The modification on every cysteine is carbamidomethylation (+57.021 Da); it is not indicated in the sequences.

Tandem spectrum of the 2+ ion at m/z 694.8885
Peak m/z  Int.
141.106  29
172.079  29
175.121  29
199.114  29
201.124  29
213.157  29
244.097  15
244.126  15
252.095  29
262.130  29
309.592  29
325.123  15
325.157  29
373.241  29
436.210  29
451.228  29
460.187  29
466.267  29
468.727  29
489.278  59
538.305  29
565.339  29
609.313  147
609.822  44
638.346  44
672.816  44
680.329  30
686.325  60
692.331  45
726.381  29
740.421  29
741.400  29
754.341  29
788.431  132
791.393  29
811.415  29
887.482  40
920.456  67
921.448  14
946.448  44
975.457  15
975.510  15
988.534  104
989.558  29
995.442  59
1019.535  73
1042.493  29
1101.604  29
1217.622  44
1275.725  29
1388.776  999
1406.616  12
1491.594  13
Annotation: 175.121 y1, 489.278 y4, 788.431 y7, 887.482 y8, 988.534 y9, 1101.604 y10, 638.346 y12++, 201.124 b2, 1388.776 prec
Matches:
1. ISSLTVAIDKGER (very high)
Elemental formula: C59H105N17O21
Calculated monoisotopic mass: 1387.7671 Da
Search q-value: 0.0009

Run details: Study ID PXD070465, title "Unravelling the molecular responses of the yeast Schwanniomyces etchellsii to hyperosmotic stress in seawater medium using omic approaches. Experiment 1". Sample conditions: organism: Schwanniomyces etchellsii; strain: CECT 11406; material: yeast cells. The enzyme used for digestion was trypsin. Source instrument: TripleTOF 6600+.